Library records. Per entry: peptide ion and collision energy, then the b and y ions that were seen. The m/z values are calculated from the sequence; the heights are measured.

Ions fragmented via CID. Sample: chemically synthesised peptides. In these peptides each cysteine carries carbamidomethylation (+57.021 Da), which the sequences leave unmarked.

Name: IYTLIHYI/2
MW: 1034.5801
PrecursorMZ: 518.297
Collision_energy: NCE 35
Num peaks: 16
277.1547 355 b2
295.1652 51 y2
371.2183 95 b6^2
378.2024 105 b3
380.2236 17 y6^2
432.2242 110 y3
452.7500 79 b7^2
461.7553 28 y7^2
491.2864 68 b4
545.3082 160 y4
604.3705 36 b5
658.3923 140 y5
741.4294 89 b6
759.4399 999 y6
904.4927 54 b7
922.5033 45 y7

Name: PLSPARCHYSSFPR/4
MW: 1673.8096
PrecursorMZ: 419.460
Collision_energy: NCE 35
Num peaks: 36
175.1190 81 y1
210.1237 12 y3^2
211.1441 87 b2
253.6397 8 y4^2
272.1717 169 y2
298.1761 189 b3
307.1571 64 b8^3
311.6872 27 b6^2
361.5115 375 b9^3
378.6874 199 y6^2
390.5222 368 b10^3
395.2289 51 b4
419.2401 1 y3
419.5329 1 b11^3
427.5366 13 y10^3
447.2169 75 y7^2
460.2320 999 b8^2
466.2660 25 b5
468.5557 24 b12^3
506.2722 465 y4
526.5929 395 y13^3
527.2322 185 y8^2
541.7637 52 b9^2
585.2797 36 b10^2
593.3042 430 y5
605.2827 11 y9^2
622.3671 32 b6
628.7957 37 b11^2
640.8013 20 y10^2
689.3277 91 y11^2
702.3299 34 b12^2
732.8437 8 y12^2
756.3675 50 y6
782.3978 13 b7
893.4265 1 y7
919.4567 3 b8

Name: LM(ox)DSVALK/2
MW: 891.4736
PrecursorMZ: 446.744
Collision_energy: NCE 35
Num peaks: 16
147.1128 44 y1
259.1708 1 y5^2
260.1969 44 y2
261.1267 173 b2
316.6843 1 y6^2
331.2340 80 y3
376.1537 64 b3
390.2020 127 y7^2
430.3024 33 y4
463.1857 12 b4
517.3344 105 y5
562.2542 17 b5
632.3614 999 y6
633.2913 444 b6
746.3753 39 b7
779.3968 260 y7

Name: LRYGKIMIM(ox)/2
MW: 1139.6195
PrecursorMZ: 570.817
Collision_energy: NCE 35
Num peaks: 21
166.0532 137 y1
270.1924 75 b2
279.1373 272 y2
309.6897 8 b5^2
326.1820 6 y5^2
366.2318 68 b6^2
410.1778 93 y3
431.7520 182 b7^2
433.2558 41 b3
488.2940 999 b8^2
490.2773 38 b4
514.2750 65 y8^2
523.2618 62 y4
618.3722 211 b5
651.3568 11 y5
708.3783 23 y6
731.4563 352 b6
862.4968 450 b7
871.4416 101 y7
975.5808 510 b8
1027.5427 7 y8

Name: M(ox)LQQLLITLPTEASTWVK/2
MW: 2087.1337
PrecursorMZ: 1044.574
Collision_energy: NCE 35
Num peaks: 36
389.1853 51 b3
432.2605 14 y3
509.7638 3 y9^2
517.2439 26 b4
533.3082 20 y4
566.3058 21 y10^2
620.3402 49 y5
630.3279 81 b5
673.3718 25 y12^2
691.3774 44 y6
743.4120 187 b6
786.4558 10 y14^2
820.4199 32 y7
850.4851 28 y15^2
856.4961 310 b7
914.5144 102 y16^2
921.4677 44 y8
957.5438 268 b8
1018.5204 999 y9
1070.6278 176 b9
1131.6045 369 y10
1167.6805 14 b10
1232.6521 593 y11
1268.7283 13 b11
1345.7362 290 y12
1397.7709 11 b12
1458.8203 197 y13
1468.8080 11 b13
1555.8400 8 b14
1571.9043 36 y14
1656.8877 2 b15
1699.9629 34 y15
1828.0215 7 y16
1842.9670 9 b16
1941.1056 2 y17
1942.0354 7 b17

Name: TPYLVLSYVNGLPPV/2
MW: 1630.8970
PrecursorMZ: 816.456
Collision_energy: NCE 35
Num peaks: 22
312.1918 380 y3
362.1711 6 b3
425.2758 2 y4
475.2551 11 b4
482.2973 6 y5
574.3235 35 b5
596.3402 23 y6
687.4076 37 b6
695.4086 75 y7
774.4396 31 b7
937.5029 84 b8
945.5040 10 y9
1036.5714 31 b9
1058.5880 49 y10
1150.6143 7 b10
1157.6565 6 y11
1207.6357 12 b11
1270.7406 2 y12
1320.7198 999 b12
1417.7726 9 b13
1433.8038 2 y13
1514.8253 2 b14

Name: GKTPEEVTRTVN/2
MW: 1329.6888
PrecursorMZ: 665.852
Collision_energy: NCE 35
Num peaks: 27
186.1237 7 b2
232.1292 16 y2
287.1714 158 b3
321.6583 2 b6^2
333.1768 16 y3
345.2007 3 y6^2
384.2242 3 b4
474.2433 10 y8^2
489.2780 75 y4
499.7669 22 b9^2
513.2667 28 b5
522.7697 208 y9^2
550.2908 85 b10^2
573.2935 434 y10^2
590.3256 141 y5
599.8250 890 b11^2
642.3093 62 b6
689.3940 104 y6
741.3777 37 b7
818.4366 116 y7
842.4254 35 b8
947.4792 31 y8
998.5266 49 b9
1044.5320 999 y9
1099.5742 22 b10
1145.5797 225 y10
1198.6426 11 b11

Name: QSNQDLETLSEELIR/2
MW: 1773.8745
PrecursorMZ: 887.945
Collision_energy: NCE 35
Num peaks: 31
288.2030 42 y2
330.1408 18 b3
401.2871 103 y3
430.2478 3 y7^2
458.1994 23 b4
480.7717 1 y8^2
530.3297 179 y4
573.2263 45 b5
659.3484 217 y11^2
659.3723 217 y5
686.3104 66 b6
723.3777 15 y12^2
746.4043 999 y6
780.3992 116 y13^2
815.3530 107 b7
823.9152 24 y14^2
859.4883 302 y7
916.4007 32 b8
960.5360 731 y8
1029.4847 115 b9
1089.5786 567 y9
1116.5167 27 b10
1202.6627 301 y10
1245.5593 30 b11
1317.6897 218 y11
1374.6019 26 b12
1445.7482 44 y12
1487.6860 20 b13
1559.7911 44 y13
1600.7700 52 b14
1646.8231 5 y14